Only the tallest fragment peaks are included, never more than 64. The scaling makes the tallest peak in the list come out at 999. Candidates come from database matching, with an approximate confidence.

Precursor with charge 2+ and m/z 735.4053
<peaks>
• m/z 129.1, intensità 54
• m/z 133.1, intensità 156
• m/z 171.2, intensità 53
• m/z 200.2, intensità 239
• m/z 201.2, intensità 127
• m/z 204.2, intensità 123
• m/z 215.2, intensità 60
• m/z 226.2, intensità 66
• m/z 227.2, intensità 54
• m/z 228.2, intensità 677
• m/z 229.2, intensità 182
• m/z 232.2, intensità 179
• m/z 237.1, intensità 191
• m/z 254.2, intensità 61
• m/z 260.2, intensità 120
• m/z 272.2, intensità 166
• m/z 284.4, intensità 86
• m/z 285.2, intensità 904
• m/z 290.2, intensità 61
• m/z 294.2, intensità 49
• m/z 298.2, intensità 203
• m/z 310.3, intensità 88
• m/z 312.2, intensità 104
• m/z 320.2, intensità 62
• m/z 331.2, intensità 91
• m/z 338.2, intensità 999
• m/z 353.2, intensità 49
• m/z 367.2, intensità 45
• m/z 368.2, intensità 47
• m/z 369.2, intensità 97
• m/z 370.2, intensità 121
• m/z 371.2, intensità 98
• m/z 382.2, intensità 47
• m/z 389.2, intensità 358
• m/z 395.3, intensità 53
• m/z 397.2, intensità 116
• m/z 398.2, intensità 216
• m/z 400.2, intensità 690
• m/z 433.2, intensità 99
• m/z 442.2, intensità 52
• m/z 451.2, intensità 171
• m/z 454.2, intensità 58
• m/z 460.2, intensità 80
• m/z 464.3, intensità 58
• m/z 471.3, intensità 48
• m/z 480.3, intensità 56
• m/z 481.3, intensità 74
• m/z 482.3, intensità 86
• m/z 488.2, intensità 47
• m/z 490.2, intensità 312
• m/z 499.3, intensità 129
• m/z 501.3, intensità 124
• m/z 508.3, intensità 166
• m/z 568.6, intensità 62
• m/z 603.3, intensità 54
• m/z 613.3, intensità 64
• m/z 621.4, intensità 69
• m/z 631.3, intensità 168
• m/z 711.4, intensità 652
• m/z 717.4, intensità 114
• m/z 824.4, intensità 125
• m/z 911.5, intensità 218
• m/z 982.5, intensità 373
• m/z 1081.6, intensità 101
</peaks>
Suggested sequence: VEC(+57.02)VASLPLTPVGK, 99%
Elemental formula: C65H112N16O20S
Error: +0.1 ppm
Share of listed intensity explained: 37%
Residues the ladder does not order: V1-E2, P8-L9, P11-V12, G13-K14
Annotation: 204.2 y2 | 400.2 y4 | 501.3 y5 | 711.4 y7 | 824.4 y8 | 911.5 y9 | 982.5 y10 | 1081.6 y11 | 621.4 y12++ | 389.2 b3 | 488.2 b4 | 129.1 y1-H2O | 285.2 y3-H2O | 382.2 y4-H2O | 460.2 a4

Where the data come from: The biological material was derived from Salmonella phage SPN3US. Digestion of the proteins employed trypsin. Acquisition instrument: Orbitrap Fusion Lumos. The fragment scans are low resolution (about ±0.5 m/z).